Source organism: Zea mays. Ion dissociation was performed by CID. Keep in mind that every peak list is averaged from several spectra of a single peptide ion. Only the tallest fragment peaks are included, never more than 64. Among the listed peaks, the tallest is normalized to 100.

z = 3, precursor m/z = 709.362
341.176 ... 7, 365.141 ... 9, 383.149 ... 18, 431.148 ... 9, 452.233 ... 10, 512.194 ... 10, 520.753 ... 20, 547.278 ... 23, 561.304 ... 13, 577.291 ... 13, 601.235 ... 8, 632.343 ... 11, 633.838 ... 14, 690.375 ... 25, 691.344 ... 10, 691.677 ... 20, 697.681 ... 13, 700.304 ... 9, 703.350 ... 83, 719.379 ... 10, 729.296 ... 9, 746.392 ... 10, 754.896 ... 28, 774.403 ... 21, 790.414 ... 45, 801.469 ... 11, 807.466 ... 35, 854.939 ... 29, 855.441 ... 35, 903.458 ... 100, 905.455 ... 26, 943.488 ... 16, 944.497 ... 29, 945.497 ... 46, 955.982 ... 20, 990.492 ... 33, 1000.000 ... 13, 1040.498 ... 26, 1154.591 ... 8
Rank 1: QSTTEAEILLHENIGSLDR
Est. probability: 99%
Mods: none
Formula: C89H148N26O34
Calculated mass: 2125.0651 Da
Share of listed intensity explained: 49%
Cleavages seen: 11 of 18
Stretches of unproven order: Q1-S2, E5-A6, N13-I14, G15-R19
Annotation:
parent-H2O+++: 703.35
y15++ iso1: 855.44
y18-H2O++: 990.49
y15++: 854.94
y13++: 754.90
y16++: 905.46
y9: 1040.50
y12++: 690.38
y5: 547.28
y7: 774.40
y9++: 520.75
y17++: 955.98
y11++: 633.84
y10++: 577.29
y8++: 452.23
y13-NH3++: 746.39
b7-H2O: 729.30
b6-NH3: 601.24